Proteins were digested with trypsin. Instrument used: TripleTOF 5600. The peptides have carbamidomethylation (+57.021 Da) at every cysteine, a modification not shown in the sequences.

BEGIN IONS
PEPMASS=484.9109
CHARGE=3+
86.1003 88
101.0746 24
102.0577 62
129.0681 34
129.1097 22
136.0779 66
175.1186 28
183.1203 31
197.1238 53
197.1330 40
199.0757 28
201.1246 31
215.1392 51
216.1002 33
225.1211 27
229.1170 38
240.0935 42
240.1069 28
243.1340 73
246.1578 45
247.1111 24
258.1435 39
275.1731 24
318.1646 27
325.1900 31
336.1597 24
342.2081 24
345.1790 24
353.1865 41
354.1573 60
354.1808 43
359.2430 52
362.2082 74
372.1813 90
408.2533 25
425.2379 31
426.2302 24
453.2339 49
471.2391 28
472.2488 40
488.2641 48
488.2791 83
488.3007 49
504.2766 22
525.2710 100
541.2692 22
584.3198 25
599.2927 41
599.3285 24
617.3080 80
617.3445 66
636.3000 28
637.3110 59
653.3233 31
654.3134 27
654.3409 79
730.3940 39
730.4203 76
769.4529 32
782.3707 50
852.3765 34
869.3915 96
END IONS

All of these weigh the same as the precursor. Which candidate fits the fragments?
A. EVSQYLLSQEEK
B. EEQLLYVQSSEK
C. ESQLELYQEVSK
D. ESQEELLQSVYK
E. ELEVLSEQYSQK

Answer: E
How many b and y ions does each candidate match? 1 for A, 0 for B, 0 for C, 0 for D and 11 for E.

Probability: 99%
Peak labels: y2 275.1731 | y3 362.2082 | y4 525.2710 | y5 653.3233 | y6 782.3707 | y7 869.3915 | y9++ 541.2692 | b2 243.1340 | b3 372.1813 | b4 471.2391 | b5 584.3198 | y2-NH3 258.1435 | y3-NH3 345.1790 | y5-NH3 636.3000 | y5-H2O++ 318.1646 | y7-NH3 852.3765 | b2-H2O 225.1211 | b4-H2O 453.2339 | a2 215.1392 | Y immonium 136.0779